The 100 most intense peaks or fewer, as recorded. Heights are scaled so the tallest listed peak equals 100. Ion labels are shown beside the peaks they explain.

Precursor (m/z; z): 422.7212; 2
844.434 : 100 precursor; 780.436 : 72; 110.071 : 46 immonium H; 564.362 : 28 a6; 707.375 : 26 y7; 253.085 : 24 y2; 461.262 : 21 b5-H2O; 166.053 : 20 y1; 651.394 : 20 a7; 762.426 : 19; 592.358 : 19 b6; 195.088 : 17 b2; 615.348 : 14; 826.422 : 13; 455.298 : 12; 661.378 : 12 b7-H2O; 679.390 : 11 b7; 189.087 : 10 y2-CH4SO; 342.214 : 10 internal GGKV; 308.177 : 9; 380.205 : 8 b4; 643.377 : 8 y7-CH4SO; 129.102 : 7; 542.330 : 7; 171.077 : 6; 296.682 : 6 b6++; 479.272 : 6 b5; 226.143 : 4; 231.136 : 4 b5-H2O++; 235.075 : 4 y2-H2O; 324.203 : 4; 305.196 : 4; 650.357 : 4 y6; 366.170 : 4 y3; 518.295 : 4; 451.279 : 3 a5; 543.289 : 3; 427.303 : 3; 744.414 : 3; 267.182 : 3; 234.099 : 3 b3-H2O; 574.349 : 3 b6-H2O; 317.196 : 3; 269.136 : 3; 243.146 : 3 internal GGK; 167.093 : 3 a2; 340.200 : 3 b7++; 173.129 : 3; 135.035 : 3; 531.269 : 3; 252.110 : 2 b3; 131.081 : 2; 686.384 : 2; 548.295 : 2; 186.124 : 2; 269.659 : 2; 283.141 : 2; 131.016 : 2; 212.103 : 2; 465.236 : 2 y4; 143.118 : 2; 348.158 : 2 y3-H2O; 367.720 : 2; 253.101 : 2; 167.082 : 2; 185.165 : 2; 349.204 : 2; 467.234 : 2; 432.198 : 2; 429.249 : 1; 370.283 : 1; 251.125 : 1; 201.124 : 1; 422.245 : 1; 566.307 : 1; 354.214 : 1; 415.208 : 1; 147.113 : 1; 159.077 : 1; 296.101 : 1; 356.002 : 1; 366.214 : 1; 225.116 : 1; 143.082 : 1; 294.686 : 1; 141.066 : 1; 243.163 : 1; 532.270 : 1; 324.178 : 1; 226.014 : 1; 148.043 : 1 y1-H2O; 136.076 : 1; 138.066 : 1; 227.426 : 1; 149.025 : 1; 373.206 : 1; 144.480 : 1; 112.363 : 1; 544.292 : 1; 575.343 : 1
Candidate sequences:
1. HGGKVLSM[Oxidation] - 0.99
Modified residues: oxidation on M8
Chemical formula: C35H61N11O11S
Monoisotopic mass: 843.4273 Da
Share of listed intensity explained: 62%
Bond coverage: 7 of 7
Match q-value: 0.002
Observed mass: 843.428 Da
Residues the ladder does not order: none

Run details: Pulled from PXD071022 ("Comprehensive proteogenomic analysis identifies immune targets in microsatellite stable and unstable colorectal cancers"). Sample source (organism): Homo sapiens. Conditions of this sample: material: primary tumor tissue (colon); clinical group: gastrointestinal stromal tumor; extract: HLA class I peptides (W6/32 immunoprecipitation). The peptides were not produced by a protease digestion step. The mass spectrometer used for acquisition was Orbitrap Ascend.